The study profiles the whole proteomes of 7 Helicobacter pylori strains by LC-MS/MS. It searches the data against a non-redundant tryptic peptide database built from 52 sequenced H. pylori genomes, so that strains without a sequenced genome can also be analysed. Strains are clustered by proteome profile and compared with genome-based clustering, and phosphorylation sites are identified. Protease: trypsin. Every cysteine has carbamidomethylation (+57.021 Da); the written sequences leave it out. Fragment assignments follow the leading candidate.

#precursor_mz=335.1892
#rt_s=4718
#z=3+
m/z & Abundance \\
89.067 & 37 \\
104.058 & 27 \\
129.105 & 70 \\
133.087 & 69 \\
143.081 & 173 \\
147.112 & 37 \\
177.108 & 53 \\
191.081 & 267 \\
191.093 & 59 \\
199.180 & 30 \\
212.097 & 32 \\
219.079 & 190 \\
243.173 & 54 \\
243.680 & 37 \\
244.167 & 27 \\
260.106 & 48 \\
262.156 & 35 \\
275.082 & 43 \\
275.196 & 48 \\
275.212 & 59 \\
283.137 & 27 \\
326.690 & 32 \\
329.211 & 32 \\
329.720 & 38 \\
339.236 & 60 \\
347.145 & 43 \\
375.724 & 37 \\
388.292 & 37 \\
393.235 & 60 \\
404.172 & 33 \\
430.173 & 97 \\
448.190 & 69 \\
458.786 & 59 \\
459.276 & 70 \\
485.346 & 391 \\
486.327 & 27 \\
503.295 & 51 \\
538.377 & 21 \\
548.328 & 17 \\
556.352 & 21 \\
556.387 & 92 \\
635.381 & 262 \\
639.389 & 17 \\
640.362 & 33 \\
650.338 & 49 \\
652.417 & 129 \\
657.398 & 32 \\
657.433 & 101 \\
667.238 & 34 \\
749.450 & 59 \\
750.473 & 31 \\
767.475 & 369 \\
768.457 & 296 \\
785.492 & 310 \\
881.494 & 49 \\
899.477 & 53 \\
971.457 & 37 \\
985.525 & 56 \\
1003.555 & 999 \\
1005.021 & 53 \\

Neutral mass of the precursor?
1002.546 Da, obtained as 3 × (m/z − 1.00728).

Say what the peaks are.
485.346 y4, 767.475 y7-H2O, 785.492 y7, 768.457 y7-NH3, 219.079 b2, 657.433 y6, 430.173 b4-H2O, 556.387 y5, 448.190 b4, 275.212 y2, 243.173 y4 2+, 347.145 b3, 147.112 y1, 388.292 y3

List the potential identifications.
{"SMQTAPIKK": 0.99}